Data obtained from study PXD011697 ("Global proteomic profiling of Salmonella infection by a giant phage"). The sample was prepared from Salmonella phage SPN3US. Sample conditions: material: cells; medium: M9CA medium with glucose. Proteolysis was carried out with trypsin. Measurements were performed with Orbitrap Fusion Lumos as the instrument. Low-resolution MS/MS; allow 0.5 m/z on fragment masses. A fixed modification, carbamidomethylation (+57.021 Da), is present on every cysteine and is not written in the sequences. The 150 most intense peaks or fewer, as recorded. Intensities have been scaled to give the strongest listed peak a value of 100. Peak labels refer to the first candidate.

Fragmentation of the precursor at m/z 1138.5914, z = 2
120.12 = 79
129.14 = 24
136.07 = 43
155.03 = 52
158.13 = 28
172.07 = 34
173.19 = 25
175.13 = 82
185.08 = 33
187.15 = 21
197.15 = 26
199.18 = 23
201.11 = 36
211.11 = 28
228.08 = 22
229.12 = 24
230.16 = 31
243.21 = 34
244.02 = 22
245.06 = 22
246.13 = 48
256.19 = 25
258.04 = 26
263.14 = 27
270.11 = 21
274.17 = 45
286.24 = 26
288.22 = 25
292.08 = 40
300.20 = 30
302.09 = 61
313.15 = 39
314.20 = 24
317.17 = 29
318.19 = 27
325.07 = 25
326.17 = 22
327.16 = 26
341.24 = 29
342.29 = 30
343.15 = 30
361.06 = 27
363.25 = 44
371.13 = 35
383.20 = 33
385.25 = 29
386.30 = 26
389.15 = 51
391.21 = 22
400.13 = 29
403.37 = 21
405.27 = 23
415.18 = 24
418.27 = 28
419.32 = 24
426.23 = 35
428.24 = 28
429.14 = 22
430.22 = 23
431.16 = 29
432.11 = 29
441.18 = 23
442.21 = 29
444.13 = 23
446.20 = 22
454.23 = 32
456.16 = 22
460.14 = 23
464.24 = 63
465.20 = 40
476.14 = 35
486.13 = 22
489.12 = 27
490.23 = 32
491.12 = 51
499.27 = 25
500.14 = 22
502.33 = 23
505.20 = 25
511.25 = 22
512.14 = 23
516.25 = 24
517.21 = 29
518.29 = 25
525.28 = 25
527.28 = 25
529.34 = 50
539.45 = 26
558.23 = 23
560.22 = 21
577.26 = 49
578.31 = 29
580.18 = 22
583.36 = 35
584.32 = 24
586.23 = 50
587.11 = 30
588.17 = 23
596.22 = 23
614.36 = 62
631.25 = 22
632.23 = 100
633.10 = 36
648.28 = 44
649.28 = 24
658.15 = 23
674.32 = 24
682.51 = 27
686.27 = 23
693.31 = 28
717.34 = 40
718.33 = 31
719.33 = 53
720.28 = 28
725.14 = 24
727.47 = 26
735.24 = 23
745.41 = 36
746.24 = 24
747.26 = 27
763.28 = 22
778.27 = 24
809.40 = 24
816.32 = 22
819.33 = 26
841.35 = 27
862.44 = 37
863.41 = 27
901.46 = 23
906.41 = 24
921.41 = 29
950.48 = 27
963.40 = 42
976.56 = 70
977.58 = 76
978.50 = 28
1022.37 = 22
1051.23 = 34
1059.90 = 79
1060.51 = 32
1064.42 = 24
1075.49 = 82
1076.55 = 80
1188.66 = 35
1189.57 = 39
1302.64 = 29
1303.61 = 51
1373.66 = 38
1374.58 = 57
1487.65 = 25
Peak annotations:
y10: 1075.49
y1: 175.13
immonium F: 120.12
y9: 976.56
y4: 464.24
y7: 719.33
b7-H2O: 586.23
y5: 577.26
y2: 246.13
y6: 648.28
b4: 313.15
y13: 1373.66
y8: 862.44
y11: 1188.66
y3: 317.17
a5: 432.11
b5-H2O: 442.21
y12: 1302.64
y7 13C: 720.28
b3: 256.19
y6 13C: 649.28
y2-NH3: 229.12
b5: 460.14
a3 or y2-H2O: 228.08
y4-H2O: 446.20
y5-NH3: 560.22
Likeliest peptide: GTPGFSGADLANLVNE[Methyl]AALFAAR
ID confidence: 90%
Calculated mass: 2275.1597 Da
Explained intensity: 22%
Bonds covered: 16 of 22
Stretches of unproven order: G1-P3, S6-L10